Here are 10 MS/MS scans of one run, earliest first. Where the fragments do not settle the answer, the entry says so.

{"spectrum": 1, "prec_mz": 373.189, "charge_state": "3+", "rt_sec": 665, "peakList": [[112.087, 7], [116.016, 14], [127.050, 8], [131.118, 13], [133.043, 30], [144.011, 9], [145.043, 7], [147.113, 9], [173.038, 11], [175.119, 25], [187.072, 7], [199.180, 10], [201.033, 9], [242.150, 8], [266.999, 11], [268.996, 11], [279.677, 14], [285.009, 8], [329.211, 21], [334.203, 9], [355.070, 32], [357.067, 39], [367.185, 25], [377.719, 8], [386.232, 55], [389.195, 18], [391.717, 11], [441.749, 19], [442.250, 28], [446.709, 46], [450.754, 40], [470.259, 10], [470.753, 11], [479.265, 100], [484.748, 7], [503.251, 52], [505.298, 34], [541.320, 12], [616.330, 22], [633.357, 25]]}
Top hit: C[Carbamidomethyl]GENVNIRR, probability 99%
Mods: carbamidomethylation on C1
Bond coverage: 6 of 8
Order not fixed by the main ion series: N6-R8
Assignments: 175.12 = y1+ | 279.68 = y4++ | 329.21 = y5++ | 386.23 = y6++ | 450.75 = y7++ | 479.27 = y8++ | 541.32 = y4-NH3+ | 377.72 = y6-NH3++ | 441.75 = y7-H2O++ | 470.26 = y8-H2O++ | 470.75 = y8-NH3++ | 133.04 = a1+ | 367.19 = precursor-H2O+++ | 187.07 = int GE | 112.09 = R-NH3 immonium

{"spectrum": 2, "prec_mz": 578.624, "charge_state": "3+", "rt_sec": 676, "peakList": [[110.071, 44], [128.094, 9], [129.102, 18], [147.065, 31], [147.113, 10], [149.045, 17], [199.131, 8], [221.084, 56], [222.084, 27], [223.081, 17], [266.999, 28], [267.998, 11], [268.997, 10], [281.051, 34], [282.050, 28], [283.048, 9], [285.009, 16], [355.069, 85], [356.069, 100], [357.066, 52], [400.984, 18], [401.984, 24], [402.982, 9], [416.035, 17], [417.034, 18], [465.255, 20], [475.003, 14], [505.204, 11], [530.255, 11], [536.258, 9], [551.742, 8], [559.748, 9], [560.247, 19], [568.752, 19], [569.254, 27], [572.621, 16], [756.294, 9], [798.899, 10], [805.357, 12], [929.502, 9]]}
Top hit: HSSINEHPISEAERK, probability 60%
Assignments: 147.11 = y1+ | 929.50 = y8+ | 465.26 = y8++ | 798.90 = y14++ | 805.36 = b7+ | 129.10 = y1-H2O+ | 572.62 = precursor-H2O+++ | 110.07 = H immonium

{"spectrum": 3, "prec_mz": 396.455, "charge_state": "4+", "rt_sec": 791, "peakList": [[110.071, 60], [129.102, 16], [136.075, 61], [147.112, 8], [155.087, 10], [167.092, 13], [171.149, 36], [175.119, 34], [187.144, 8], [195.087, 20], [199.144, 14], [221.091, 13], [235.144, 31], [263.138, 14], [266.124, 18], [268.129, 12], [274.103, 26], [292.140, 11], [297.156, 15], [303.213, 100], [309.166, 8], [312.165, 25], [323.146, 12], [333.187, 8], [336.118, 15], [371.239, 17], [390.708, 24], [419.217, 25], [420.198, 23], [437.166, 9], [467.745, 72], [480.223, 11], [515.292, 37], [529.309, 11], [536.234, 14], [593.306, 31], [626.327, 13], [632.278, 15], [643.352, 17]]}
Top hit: VYGDTIPGHQPDKR, probability 99%
Mods: none
Bond coverage: 9 of 13
Order not fixed by the main ion series: V1-Y2, G3-T5, P11-D12
Assignments: 175.12 = y1+ | 303.21 = y2+ | 515.29 = y4+ | 643.35 = y5+ | 390.71 = y6++ | 419.22 = y7++ | 467.75 = y8++ | 312.17 = y8+++ | 263.14 = b2+ | 536.23 = b5+ | 626.33 = y5-NH3+ | 632.28 = b12-NH3++ | 235.14 = a2+ | 167.09 = int GH-CO | 195.09 = int GH | 221.09 = int YG | 266.12 = int HQ | 274.10 = int GDT | 292.14 = int PGH | 323.15 = int GHQ | 336.12 = int YGD | 420.20 = int PGHQ | 437.17 = int YGDT | 110.07 = H immonium | 136.08 = Y immonium

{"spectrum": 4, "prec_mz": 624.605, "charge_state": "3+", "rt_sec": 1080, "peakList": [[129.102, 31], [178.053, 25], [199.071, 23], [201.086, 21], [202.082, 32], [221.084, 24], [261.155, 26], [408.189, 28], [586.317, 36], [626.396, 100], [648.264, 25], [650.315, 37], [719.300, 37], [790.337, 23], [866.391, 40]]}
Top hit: SNM[Oxidation]VEAAAESSEELM[Oxidation]NK, probability 99%
Mods: oxidation on M3 and oxidation on M15
Bond coverage: 8 of 16
Order not fixed by the main ion series: S1-N2, M3-A6, E9-S10, S11-E12, E13-L14, N16-K17
Assignments: 261.16 = y2+ | 408.19 = y3+ | 650.32 = y5+ | 866.39 = y7+ | 202.08 = b2+ | 648.26 = b6+ | 719.30 = b7+ | 790.34 = b8+ | 129.10 = y1-H2O+ | 586.32 = y5-CH4SO+ | 201.09 = int EA

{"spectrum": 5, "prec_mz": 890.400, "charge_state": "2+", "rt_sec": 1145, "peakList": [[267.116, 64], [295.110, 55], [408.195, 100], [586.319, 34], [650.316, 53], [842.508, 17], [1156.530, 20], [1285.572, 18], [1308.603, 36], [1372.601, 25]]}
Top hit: M[Oxidation]FISEGATNYPSM[Oxidation]TAK, probability 90%
Mods: oxidation on M1 and oxidation on M13
Bond coverage: 5 of 15
Order not fixed by the main ion series: M1-F2, G6-Y10, P11-K16
Assignments: 650.32 = y6+ | 1156.53 = y11+ | 1285.57 = y12+ | 1372.60 = y13+ | 295.11 = b2+ | 408.20 = b3+ | 586.32 = y6-CH4SO+ | 1308.60 = y13-CH4SO+ | 267.12 = a2+

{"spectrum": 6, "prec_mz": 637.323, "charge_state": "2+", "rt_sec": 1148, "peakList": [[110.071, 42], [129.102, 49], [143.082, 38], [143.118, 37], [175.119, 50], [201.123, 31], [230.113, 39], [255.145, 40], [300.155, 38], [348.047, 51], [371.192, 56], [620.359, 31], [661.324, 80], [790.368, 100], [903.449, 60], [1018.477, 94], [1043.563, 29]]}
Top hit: AAIDIEDNGTVR, probability 99%
Mods: none
Bond coverage: 6 of 11
Order not fixed by the main ion series: D7-V11
Assignments: 175.12 = y1+ | 661.32 = y6+ | 790.37 = y7+ | 903.45 = y8+ | 1018.48 = y9+ | 143.08 = b2+ | 371.19 = b4+ | 201.12 = int TV | 300.16 = int AID

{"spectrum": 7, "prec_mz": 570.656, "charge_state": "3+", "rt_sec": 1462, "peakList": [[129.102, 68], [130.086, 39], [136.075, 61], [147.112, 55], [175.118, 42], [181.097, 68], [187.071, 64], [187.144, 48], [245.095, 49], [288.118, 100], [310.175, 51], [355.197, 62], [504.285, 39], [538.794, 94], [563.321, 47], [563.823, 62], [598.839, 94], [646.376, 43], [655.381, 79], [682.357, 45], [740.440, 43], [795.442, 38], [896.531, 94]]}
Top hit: ADTLIATQGVHTTLLR, probability 99%
Mods: none
Bond coverage: 8 of 15
Order not fixed by the main ion series: A1-D2, T7-Q8, G9-V10, H11-L15
Assignments: 175.12 = y1+ | 740.44 = y6+ | 896.53 = y8+ | 563.32 = y10++ | 598.84 = y11++ | 655.38 = y12++ | 187.07 = b2+ | 288.12 = b3+ | 504.29 = y9-NH3++ | 646.38 = y12-H2O++ | 563.82 = y10++ isotope

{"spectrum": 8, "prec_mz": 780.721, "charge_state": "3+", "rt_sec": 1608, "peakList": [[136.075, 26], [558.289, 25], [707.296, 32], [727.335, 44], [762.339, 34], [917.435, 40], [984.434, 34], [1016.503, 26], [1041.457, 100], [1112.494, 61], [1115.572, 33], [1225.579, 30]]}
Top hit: YQQEGTPLVVIAGQEYGTGSSR, probability 90%
Mods: none
Bond coverage: 8 of 21
Order not fixed by the main ion series: Y1-T6, P7-L8, Q14-E15, Y16-R22
Assignments: 727.34 = y7+ | 984.43 = y9+ | 1041.46 = y10+ | 1112.49 = y11+ | 1225.58 = y12+ | 707.30 = b6+ | 917.44 = b8+ | 1016.50 = b9+ | 1115.57 = b10+ | 136.08 = Y immonium

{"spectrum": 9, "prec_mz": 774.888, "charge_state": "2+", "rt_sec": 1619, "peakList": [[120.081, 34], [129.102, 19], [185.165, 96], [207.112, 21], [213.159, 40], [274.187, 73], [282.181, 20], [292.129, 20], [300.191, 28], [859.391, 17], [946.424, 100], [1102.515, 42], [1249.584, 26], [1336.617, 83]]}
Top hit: VISFGVSSYGYDVR, probability 90%
Mods: none
Bond coverage: 6 of 13
Order not fixed by the main ion series: V1-I2, G5-V6, S8-D12, V13-R14
Assignments: 274.19 = y2+ | 859.39 = y7+ | 946.42 = y8+ | 1102.52 = y10+ | 1249.58 = y11+ | 1336.62 = y12+ | 213.16 = b2+ | 300.19 = b3+ | 282.18 = b3-H2O+ | 185.17 = a2+ | 292.13 = int SFG | 120.08 = F immonium

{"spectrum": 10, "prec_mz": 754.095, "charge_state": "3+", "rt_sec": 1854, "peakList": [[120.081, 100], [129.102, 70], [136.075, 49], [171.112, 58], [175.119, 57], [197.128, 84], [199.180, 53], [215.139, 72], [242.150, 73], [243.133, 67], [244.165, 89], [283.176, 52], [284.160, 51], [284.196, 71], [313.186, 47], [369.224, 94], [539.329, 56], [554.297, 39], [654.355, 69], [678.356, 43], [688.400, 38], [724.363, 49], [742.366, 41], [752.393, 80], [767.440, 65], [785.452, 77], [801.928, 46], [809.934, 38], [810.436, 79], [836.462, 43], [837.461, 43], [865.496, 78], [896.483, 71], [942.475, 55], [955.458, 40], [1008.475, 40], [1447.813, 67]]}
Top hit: AAVAFAPGKPLEIVEIDVAPPR, probability 90%
Mods: none
Bond coverage: 10 of 21
Order not fixed by the main ion series: A1-V3, F5-A6, P7-K9, P10-V14, V18-A19
Assignments: 175.12 = y1+ | 369.22 = y3+ | 539.33 = y5+ | 654.36 = y6+ | 767.44 = y7+ | 896.48 = y8+ | 1447.81 = y13+ | 865.50 = y16++ | 242.15 = b3+ | 313.19 = b4+ | 283.18 = int PGK | 120.08 = F immonium

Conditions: Recorded for this sample: material: biological traces on historical clothing; extract: SDS-PAGE single band, trypsin digest. The digestion used trypsin. Analysis was carried out on Orbitrap Astral.